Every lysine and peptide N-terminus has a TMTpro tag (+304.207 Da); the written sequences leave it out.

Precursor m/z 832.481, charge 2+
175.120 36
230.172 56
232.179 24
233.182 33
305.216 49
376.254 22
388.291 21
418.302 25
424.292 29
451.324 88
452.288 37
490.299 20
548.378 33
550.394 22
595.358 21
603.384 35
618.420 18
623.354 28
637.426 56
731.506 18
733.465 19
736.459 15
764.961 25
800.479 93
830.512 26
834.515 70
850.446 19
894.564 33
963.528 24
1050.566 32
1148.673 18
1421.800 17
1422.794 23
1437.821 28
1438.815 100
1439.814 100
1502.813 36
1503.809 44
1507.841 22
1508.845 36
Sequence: FGNM(+15.99)GSLSVK
ID confidence: 99%
Other possibilities: none found
Molecular formula: C61[13C]14H124N14[15N]4O21S
Backbone bonds with an ion: 6 of 9
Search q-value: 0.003
From protein: Laminin subunit alpha-1 (Lama1, P19137)
Residues: 2216-2225
Species: Mus musculus
Measured neutral mass: 1662.947 Da
Identified fragments: whole tag (305.216) | a1 (424.292) | y1 (451.324) | b1 (452.288) | y2 (550.394) | a3 (595.358) | b3 (623.354) | y3 (637.426) | prec-64(2+) (800.479) | b6-64 (850.446) | y6 (894.564) | b7-64 (963.528) | b8-64 (1050.566) | y9-64 (1148.673)

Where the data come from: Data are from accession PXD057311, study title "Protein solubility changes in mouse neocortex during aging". Derived from Mus musculus. Sample conditions: run type: fraction series; material: neocortex; fraction: basic pH fraction 20. Proteolytic enzyme: trypsin. Spectra were recorded on Orbitrap Exploris 480 using HCD fragmentation.